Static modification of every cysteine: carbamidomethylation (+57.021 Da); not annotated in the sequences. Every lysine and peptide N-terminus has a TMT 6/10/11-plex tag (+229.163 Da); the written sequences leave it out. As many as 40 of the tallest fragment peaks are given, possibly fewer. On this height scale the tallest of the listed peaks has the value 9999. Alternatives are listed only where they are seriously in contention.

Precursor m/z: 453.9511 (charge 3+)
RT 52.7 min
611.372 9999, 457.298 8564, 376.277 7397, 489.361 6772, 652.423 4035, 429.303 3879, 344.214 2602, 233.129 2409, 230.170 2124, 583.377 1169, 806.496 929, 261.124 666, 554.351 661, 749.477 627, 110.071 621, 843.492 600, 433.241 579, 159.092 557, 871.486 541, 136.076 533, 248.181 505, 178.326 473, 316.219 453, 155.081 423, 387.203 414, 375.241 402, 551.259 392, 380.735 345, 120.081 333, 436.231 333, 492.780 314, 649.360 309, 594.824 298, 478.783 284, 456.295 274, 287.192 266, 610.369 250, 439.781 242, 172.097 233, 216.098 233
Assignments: 376.277 (y1 +K), 489.361 (y2 +I), 652.423 (y3 +Y), 749.477 (y4 +P), 375.241 (y4²⁺), 806.496 (y5 +G), 287.192 (b1 +G), 344.214 (b2 +G), 457.298 (b3 +L), 554.351 (b4 +P), 611.372 (b5 +G), 871.486 (b7 +PY), 316.219 (a2), 429.303 (a3), 583.377 (a5), 843.492 (a7), 155.081 (internal PG), 233.129 (internal PY-CO), 261.124 (internal PY), 136.076 (Y immonium), 230.170 (cleaved tag)
What it could be:
1) GGLPGPYIK	99%
PTMs: only the fixed ones | Elemental formula: C59[13C]8H108N12[15N]2O15 | Monoisotopic mass: 1358.8328 Da | Matched intensity: 89% | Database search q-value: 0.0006 | Source protein: Inosine triphosphate pyrophosphatase (ITPA, Q9BY32) | Taxon: Homo sapiens | Measured neutral mass: 1358.831 Da | Order not shown by the fragments: none

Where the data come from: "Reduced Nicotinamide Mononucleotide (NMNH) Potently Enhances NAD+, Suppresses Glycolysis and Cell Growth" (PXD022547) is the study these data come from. Species of origin: Homo sapiens. Recorded for this sample: material: cultured cells. For digestion, trypsin was used. Measured on Orbitrap Fusion Lumos (HCD).